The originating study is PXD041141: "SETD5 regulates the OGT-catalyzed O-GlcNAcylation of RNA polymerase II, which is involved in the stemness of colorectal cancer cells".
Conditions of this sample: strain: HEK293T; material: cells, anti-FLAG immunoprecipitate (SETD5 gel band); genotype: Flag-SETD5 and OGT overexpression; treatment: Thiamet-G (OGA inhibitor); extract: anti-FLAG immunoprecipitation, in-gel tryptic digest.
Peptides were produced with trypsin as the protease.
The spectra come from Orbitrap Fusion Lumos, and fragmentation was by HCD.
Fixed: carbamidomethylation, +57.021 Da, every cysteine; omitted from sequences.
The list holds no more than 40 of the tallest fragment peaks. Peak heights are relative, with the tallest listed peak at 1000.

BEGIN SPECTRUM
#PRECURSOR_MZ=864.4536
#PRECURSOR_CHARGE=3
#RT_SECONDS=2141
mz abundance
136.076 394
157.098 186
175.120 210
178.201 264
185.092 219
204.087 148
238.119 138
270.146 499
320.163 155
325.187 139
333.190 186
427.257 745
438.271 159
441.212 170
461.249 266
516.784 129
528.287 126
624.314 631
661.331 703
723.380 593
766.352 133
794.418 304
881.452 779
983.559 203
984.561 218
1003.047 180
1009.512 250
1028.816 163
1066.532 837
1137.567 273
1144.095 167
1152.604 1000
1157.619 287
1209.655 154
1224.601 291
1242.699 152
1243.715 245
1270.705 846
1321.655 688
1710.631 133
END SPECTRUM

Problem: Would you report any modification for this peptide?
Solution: No, nothing to report.

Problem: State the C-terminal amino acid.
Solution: Arginine (R).

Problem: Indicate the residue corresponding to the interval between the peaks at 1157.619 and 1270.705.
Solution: Peak-to-peak difference 113.086; matches leucine or isoleucine (L/I), residue mass 113.084.

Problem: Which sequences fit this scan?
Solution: SSLPSDLRTISLPSAGQSAVYQASR
P(correct): 0.99

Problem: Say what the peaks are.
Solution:
| m/z | ion |
|---|---|
| 136.076 | immonium Y |
| 157.098 | int PS-CO |
| 175.120 | y1 |
| 185.092 | int PS |
| 270.146 | b3-H2O |
| 333.190 | y3 |
| 441.212 | int PSAGQ |
| 461.249 | y4 |
| 624.314 | y5 |
| 661.331 | y13^2 |
| 723.380 | y6 |
| 794.418 | y7 |
| 881.452 | y8 |
| 1003.047 | y19^2 |
| 1009.512 | y9 |
| 1066.532 | y10 |
| 1137.567 | y11 |
| 1144.095 | y22-NH3^2 |
| 1152.604 | y22^2 |
| 1157.619 | b11 |
| 1224.601 | y12 |
| 1270.705 | b12 |
| 1321.655 | y13 |

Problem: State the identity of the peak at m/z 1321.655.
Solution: The peak at m/z 1321.655 is y13: the last 13 residues (PSAGQSAVYQASR), charge 1+.